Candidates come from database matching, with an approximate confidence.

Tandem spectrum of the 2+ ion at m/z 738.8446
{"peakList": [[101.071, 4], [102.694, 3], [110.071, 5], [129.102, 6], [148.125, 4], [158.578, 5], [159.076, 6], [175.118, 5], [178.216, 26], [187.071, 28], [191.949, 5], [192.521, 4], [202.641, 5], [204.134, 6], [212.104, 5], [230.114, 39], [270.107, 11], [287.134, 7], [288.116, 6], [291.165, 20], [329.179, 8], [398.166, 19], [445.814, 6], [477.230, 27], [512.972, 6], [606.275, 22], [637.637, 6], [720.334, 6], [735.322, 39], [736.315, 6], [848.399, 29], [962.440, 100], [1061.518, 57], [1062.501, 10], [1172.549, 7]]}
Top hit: GETQVNLEEGESGK
Posterior probability: 0.99
Molecular formula: C59H97N17O27
Monoisotopic mass: 1475.6740 Da
Precursor error: +0.5 ppm
Bond coverage: 10 of 13
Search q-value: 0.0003
Neutral mass: 1475.675 Da
Interpreted peaks:
101.071 imm(Q)
129.102 y1-H2O
159.076 a2
187.071 b2
204.134 y2
212.104 internal TQ-H2O
230.114 internal TQ
270.107 b3-H2O
288.116 b3
291.165 y3
329.179 internal TQV
398.166 b4-H2O
477.230 y5
606.275 y6
735.322 y7
736.315 y7 M+1
848.399 y8
962.440 y9
1061.518 y10
1172.549 y11-NH3

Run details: Recorded for this sample: run type: standard; material: synthetic tryptic peptide pool. Fragment spectra were generated by HCD and measured on Orbitrap Fusion ETD. No biological sample was used; the peptides were synthesised.